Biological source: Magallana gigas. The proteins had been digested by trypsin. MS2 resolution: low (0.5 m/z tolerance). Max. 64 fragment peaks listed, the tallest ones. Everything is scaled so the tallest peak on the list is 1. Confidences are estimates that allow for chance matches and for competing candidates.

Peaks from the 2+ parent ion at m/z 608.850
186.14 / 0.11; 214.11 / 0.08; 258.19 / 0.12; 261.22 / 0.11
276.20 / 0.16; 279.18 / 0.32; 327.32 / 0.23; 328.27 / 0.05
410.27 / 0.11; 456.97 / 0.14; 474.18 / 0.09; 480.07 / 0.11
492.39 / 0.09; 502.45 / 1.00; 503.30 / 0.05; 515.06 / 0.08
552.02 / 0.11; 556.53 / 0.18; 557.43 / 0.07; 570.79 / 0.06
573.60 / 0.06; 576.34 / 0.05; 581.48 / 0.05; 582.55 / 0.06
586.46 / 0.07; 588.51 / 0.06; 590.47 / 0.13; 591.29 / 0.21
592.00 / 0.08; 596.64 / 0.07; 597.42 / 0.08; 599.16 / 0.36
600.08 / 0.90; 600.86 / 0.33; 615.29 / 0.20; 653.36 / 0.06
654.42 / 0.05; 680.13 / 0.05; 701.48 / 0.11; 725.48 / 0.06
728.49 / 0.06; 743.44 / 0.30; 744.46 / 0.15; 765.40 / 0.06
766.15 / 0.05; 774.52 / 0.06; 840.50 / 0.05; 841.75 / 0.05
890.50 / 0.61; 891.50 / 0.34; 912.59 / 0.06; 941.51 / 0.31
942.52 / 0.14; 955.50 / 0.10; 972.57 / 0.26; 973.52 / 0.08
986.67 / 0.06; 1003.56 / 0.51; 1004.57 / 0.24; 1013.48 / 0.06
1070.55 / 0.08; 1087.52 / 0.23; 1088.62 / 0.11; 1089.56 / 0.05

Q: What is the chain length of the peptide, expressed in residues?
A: 10 residues long.

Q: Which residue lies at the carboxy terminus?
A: Lysine, i.e. K.

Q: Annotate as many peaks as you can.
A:
y2 +EK	276.20
y5 +PLE	615.29
y6 +K	743.44
y7 +F	890.50
y8 +L	1003.56
y8²⁺	502.45
y9²⁺ +V	552.02
b2 +NV	214.11
b3 +L	327.32
b4 +F	474.18
b8	941.51
b9 +E	1070.55
y2-H2O	258.19
y5-H2O	597.42
y6-H2O	725.48
a2	186.14
p-H2O²⁺	600.08
y6 iso1	744.46
y7 iso1	891.50
b8 iso1	942.52
y8 iso1	1004.57

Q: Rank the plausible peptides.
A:
1. NVLFKPLEEK, probability 0.99

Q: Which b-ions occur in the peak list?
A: b2, b3, b4, b8 and b9.

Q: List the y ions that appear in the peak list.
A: y2, y5, y6, y7, y8 and y9.

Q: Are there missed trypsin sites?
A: Zero missed sites.

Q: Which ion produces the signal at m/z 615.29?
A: For m/z 615.29, the assignment is y5: the last 5 residues (PLEEK), charge 1+.